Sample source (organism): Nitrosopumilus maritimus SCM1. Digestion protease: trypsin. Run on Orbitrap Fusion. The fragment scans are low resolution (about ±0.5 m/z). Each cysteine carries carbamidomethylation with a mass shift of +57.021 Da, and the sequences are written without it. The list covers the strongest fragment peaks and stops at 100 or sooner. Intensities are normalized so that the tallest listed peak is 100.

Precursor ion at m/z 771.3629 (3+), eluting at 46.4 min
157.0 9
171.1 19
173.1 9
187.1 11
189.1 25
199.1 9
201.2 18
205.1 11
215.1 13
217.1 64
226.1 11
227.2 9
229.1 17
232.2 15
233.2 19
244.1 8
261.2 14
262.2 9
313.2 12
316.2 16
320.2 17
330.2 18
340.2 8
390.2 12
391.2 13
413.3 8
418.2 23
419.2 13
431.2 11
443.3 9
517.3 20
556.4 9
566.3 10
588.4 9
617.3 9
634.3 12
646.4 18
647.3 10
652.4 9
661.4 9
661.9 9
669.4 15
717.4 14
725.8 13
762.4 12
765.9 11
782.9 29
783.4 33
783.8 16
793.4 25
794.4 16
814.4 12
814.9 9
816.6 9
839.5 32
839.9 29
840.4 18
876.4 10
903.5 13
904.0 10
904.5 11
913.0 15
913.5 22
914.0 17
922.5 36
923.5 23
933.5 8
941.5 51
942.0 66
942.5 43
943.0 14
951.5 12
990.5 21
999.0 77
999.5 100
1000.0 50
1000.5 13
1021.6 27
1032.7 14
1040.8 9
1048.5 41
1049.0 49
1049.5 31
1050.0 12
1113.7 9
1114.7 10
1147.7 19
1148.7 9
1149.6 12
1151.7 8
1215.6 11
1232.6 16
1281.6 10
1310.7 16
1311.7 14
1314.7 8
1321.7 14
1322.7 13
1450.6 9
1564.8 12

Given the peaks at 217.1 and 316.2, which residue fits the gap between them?
The residue matching the gap of 99.1 is valine (V), residue mass 99.1.

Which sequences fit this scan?
TDVDGFINEGDKVEFEVGEGR
Assignment confidence: high
Alternative assignments: nothing close

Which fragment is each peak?
232.2 -> y2, 418.2 -> y4, 517.3 -> y5, 646.4 -> y6, 793.4 -> y7, 922.5 -> y8, 1021.6 -> y9, 1149.6 -> y10, 1321.7 -> y12, 661.4 -> y12++, 1450.6 -> y13, 725.8 -> y13++, 1564.8 -> y14, 782.9 -> y14++, 839.5 -> y15++, 913.0 -> y16++, 941.5 -> y17++, 999.0 -> y18++, 217.1 -> b2, 316.2 -> b3, 431.2 -> b4, 215.1 -> y2-NH3, 199.1 -> b2-H2O, 617.3 -> b6-H2O, 189.1 -> a2, 1048.5 -> b10 or y19++, 794.4 -> y7 isotope, 923.5 -> y8 isotope, 1322.7 -> y12 isotope

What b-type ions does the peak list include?
b2, b3 and b4.